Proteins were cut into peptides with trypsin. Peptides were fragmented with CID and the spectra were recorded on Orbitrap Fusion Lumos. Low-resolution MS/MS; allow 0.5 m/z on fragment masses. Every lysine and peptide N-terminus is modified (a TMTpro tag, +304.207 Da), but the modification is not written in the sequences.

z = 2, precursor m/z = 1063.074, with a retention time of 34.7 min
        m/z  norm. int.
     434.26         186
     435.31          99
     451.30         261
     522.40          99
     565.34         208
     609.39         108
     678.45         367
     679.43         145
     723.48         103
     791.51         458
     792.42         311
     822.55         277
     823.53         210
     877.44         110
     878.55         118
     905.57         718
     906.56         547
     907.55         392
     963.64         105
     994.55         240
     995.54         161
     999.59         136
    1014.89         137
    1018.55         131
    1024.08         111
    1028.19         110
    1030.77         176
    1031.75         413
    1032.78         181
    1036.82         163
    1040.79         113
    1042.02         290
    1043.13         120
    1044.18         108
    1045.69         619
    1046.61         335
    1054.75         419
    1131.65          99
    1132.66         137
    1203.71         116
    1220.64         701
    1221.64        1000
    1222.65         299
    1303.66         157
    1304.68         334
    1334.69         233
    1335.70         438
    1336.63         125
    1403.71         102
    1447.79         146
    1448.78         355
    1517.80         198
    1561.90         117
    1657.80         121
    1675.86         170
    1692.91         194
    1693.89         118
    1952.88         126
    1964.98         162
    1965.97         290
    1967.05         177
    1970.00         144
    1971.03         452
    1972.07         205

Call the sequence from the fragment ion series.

The 2+ precursor at m/z 1063.074 corresponds to a neutral mass of 2124.133 Da.

y series, read from the C-terminus, starting from water plus a proton (19.018):
y1 451.30: +432.28 = K(+304.21)
y2 522.40: +71.10 = A
y3 609.39: +86.99 = S
y4 723.48: +114.09 = N
y5 822.55: +99.07 = V
y7 994.55: +172.00 = a gap that may be A + T, or D + G (this step gives no order)
y9 1220.64: +226.09 = a gap that may be E + P, or L/I + L/I (this step gives no order)
y10 1334.69: +114.05 = N
y11 1447.79: +113.10 = L/I
Gap from the last y ion to MH+: 677.35 = an open gap

b ions read from the N-terminal end; the starting point is a proton (1.007):
b1 434.26: +433.25 = E with the terminal +304.21
b2 565.34: +131.08 = M
b3 678.45: +113.11 = L/I
b4 791.51: +113.06 = L/I
b5 905.57: +114.06 = N
b7 1131.65: +226.08 = a gap that may be E + P, or L/I + L/I (this step gives no order)
b9 1303.66: +172.01 = a gap that may be A + T, or D + G (this step gives no order)

These steps get as far as EMLLN{226.08}{172.01}VNSAK, leaving the gaps open. Any L could be I.

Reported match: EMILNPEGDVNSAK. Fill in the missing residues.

PE accounts for the 226.08 gap (calc. 226.095).
GD accounts for the 172.01 gap (calc. 172.048).
The peptide's calculated mass is 2124.138 Da.

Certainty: secure
Assigned peaks: 905.57 [b5] | 1220.64 [y9] | 791.51 [b4] | 678.45 [b3] | 822.55 [y5] | 451.30 [y1] | 994.55 [y7] | 1334.69 [y10] | 565.34 [b2] | 434.26 [b1] | 995.54 [y7 iso1] | 1303.66 [b9] | 1447.79 [y11] | 679.43 [b3 iso1] | 1657.80 [b13-NH3] | 1203.71 [y9-NH3] | 609.39 [y3] | 723.48 [y4] | 522.40 [y2] | 1131.65 [b7]